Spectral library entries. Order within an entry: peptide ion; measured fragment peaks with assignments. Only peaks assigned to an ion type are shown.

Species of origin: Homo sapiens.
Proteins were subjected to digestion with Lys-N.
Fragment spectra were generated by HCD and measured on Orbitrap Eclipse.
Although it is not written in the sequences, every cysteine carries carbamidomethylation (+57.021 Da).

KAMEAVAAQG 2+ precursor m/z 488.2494
(143.081,17) <internal AA>
(143.117,1) <internal AV-CO>
(171.112,2) <internal AV>
(172.144,2) <a2>
(186.087,31) <y2-H2O>
(187.071,38) <y2-NH3>
(200.103,20) <internal AQ>
(200.139,2) <b2>
(203.084,3) <internal AM>
(204.097,20) <y2>
(242.150,5) <internal AVA>
(258.108,16) <y3-NH3>
(271.141,3) <internal AAQ>
(275.135,4) <y3>
(315.666,9) <b6++>
(329.144,5) <y4-NH3>
(331.180,3) <b3>
(332.128,10) <internal AME>
(346.173,2) <y4>
(351.185,10) <b7++>
(386.707,2) <b8++>
(403.163,6) <internal AMEA>
(431.196,3) <internal MEAV>
(460.226,6) <b4>
(513.244,4) <b5-H2O>
(531.258,32) <b5>
(612.315,5) <b6-H2O>
(630.326,68) <b6>
(683.353,7) <b7-H2O>
(701.363,100) <b7>
(744.408,6) <a8>
(754.389,3) <b8-H2O>
(772.400,36) <b8>
Chance of being right: 0.99

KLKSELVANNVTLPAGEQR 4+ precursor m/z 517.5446
(303.177,9) <y2>
(329.168,33) <y6++>
(489.242,11) <y4>
(492.293,7) <b9++>
(540.804,12) <b10-NH3++>
(549.319,25) <b10++>
(560.277,22) <y5>
(640.864,8) <b12-NH3++>
(657.329,100) <y6>
(770.421,6) <y7>
(798.502,8) <b7>
(871.462,18) <y8>
Chance of being right: 0.99

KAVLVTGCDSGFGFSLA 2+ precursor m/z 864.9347
(120.081,100) <imm F>
(171.112,7) <internal AV>
(173.128,21) <internal VT-CO>
(201.123,26) <internal VT>
(203.139,14) <y2>
(205.099,7) <internal GF>
(299.207,9) <b3>
(412.291,23) <b4>
(483.364,13) <a5>
(511.358,41) <b5>
(612.403,10) <b6>
(829.450,12) <b8>
(1031.528,9) <b10>
(1070.534,11) <b11-H2O>
(1088.533,26) <b11>
(1235.609,21) <b12>
(1274.619,8) <b13-H2O>
(1292.632,39) <b13>
(1439.692,10) <b14>
(1509.713,13) <b15-NH3>
Chance of being right: 0.99